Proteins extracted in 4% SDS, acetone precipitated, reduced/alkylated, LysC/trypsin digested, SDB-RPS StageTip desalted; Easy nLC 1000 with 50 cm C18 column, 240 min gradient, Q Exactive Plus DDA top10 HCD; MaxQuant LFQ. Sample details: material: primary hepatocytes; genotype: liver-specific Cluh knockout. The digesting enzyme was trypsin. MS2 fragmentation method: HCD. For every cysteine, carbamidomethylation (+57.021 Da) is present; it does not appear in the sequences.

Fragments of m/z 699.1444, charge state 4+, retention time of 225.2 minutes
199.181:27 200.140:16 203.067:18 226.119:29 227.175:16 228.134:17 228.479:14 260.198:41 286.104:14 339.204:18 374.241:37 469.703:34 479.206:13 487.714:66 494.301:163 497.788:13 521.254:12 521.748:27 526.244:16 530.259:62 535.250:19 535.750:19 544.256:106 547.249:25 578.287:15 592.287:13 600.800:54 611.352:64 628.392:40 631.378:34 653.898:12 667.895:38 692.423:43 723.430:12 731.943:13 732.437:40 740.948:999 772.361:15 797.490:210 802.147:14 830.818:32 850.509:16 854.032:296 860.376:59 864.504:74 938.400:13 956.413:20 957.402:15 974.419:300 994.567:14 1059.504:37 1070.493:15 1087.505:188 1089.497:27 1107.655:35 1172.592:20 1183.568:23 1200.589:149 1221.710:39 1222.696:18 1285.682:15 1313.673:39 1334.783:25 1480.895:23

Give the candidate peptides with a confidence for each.
DSTSRPTDNILIPQLIREIGSINLK
Confidence: 0.99
Runners-up: none

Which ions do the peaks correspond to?
260.198 [y_2]; 374.241 [y_3]; 631.378 [y_6]; 628.392 [y_11++]; 692.423 [y_12++]; 1480.895 [y_13]; 740.948 [y_13++]; 494.301 [y_13+++]; 797.490 [y_14++]; 854.032 [y_15++]; 830.818 [y_22+++]; 864.504 [y_23+++]; 203.067 [b_2]; 547.249 [b_5]; 860.376 [b_8]; 974.419 [b_9]; 487.714 [b_9++]; 1087.505 [b_10]; 544.256 [b_10++]; 1200.589 [b_11]; 600.800 [b_11++]; 1313.673 [b_12]; 731.943 [y_13-H2O++]; 732.437 [y_13-NH3++]; 286.104 [b_3-H2O]; 956.413 [b_9-H2O]; 957.402 [b_9-NH3]; 535.250 [b_10-H2O++]; 1183.568 [b_11-NH3]; 592.287 [b_11-NH3++]; 1059.504 [a_10]; 1172.592 [a_11]; 1285.682 [a_12]; 199.181 [internal IL-CO]; 200.140 [internal NI-CO]; 226.119 [internal PQ]; 227.175 [internal IL]; 228.134 [internal NI]; 339.204 [internal IPQ]; 535.750 [b_10-H2O++ 13C]

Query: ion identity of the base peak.
That's y_13++ at m/z 740.948, in other words the last 13 residues (PQLIREIGSINLK), charge 2+.

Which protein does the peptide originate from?
Translocation protein SEC63 homolog (Sec63, Q8VHE0), residues 263 to 287.

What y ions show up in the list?
y2, y3, y6, y11, y12, y13, y14, y15, y22 and y23.

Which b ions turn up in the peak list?
b2, b5, b8, b9, b10, b11 and b12.